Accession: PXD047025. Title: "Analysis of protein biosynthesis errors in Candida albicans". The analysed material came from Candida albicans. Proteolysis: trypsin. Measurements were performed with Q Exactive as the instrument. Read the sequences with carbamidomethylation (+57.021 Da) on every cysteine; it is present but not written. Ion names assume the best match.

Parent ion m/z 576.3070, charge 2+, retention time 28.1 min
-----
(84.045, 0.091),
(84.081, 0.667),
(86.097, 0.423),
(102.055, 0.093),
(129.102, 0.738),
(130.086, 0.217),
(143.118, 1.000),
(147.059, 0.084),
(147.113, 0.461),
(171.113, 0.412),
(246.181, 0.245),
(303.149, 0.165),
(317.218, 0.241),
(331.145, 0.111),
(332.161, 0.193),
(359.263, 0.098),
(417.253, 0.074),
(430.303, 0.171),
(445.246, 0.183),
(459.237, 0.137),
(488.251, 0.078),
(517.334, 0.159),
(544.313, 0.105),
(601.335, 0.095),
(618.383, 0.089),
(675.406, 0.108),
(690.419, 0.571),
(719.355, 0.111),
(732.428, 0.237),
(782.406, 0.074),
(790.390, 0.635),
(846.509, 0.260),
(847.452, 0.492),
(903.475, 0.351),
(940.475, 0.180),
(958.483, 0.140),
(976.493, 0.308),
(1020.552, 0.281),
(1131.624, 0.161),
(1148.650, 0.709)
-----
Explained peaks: y1 = 147.11; y7 = 782.41; y1-H2O = 129.10; y1-NH3 = 130.09; immonium Q-NH3 = 84.05; immonium K-NH3 = 84.08; immonium L/I = 86.10
Assignment: QLQSVSSQFK
Probability: 60%